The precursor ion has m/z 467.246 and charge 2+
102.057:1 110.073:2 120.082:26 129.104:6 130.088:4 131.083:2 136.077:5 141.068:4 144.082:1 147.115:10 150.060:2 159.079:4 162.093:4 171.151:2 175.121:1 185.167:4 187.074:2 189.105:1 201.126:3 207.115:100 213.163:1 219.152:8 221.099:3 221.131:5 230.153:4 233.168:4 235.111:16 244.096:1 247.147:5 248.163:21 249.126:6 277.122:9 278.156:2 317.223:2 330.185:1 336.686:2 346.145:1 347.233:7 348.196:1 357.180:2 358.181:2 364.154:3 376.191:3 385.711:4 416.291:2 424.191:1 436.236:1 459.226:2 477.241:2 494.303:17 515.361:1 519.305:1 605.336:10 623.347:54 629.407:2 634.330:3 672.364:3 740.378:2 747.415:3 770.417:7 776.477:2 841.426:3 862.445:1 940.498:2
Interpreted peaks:
y1: 147.115
y2: 278.156
y4: 519.305
y5: 634.330
y6: 747.415
y7: 862.445
b2: 187.074
y1-H2O: 129.104
y1-NH3: 130.088
a2: 159.079
Possible sequences:
1. ADLDQIMK | 0.90
PTMs: none
Molecular formula: C39H68N10O14S
Calculated monoisotopic mass: 932.4637 Da
Precursor neutral mass: 932.477 Da
Stretches of unproven order: Q5-I6
Probably mixed in: GTFNVVAVK [z=2] - y3 317.223, y4 416.291, y5 515.361, y6 629.407, y7 776.477

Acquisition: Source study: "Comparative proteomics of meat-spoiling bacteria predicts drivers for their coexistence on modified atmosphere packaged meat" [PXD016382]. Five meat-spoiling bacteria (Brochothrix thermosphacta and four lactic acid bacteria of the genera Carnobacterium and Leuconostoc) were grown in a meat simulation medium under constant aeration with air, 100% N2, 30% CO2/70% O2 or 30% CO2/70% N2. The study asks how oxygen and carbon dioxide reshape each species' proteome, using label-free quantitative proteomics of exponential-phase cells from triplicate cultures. Sample details: material: bacterial cells; medium: meat simulation medium; time: exponential growth phase. Enzyme: trypsin. The mass spectrometer used was Q Exactive HF-X, with HCD as the fragmentation method.